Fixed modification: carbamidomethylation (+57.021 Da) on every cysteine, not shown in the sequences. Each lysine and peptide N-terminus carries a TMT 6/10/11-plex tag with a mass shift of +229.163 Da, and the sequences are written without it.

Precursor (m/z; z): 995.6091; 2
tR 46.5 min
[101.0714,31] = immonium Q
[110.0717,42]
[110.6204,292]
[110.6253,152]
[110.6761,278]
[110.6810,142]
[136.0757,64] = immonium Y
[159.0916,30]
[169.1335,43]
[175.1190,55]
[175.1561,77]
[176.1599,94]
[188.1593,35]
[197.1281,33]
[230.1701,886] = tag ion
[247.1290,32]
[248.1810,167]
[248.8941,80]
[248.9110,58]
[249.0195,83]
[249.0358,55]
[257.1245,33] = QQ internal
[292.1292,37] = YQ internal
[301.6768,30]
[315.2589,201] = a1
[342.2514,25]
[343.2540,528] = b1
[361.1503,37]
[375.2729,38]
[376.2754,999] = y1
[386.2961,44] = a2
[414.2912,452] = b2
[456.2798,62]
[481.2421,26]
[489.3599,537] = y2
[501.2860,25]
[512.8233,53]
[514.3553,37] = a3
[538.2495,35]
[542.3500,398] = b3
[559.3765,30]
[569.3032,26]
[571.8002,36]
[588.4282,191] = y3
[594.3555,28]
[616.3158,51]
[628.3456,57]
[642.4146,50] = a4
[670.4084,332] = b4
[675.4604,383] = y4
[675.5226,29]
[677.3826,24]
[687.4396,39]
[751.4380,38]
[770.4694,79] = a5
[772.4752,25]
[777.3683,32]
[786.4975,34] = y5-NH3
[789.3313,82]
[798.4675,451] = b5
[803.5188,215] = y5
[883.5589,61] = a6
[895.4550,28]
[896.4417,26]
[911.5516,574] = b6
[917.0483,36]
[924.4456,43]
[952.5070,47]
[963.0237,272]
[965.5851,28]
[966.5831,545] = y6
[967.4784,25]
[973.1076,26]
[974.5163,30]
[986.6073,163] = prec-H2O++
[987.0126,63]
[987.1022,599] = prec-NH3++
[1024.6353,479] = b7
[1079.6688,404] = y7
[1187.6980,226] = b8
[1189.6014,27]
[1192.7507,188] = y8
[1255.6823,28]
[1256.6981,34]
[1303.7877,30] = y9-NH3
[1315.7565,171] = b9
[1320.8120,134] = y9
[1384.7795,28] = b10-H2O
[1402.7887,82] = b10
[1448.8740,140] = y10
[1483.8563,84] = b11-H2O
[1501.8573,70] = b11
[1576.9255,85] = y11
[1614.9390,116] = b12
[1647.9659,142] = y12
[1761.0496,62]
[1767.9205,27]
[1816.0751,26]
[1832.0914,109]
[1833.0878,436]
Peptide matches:
1. LAQQQIIYQSVLK [confident, 99%]
Modified residues: only the fixed ones
Precursor error: +0.4 ppm
Bond coverage: 12 of 12
Protein match: Flagellar hook-associated protein 3 (flgL, A0ABX6NL50)
Protein positions: 482-494
Measured neutral mass: 1989.204 Da
Order not shown by the fragments: none

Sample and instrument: Sample from Oceanidesulfovibrio marinus. The sample: run type: fraction series; strain: CS1; material: cells. Proteolysis: trypsin. Instrument: Q Exactive Plus, HCD.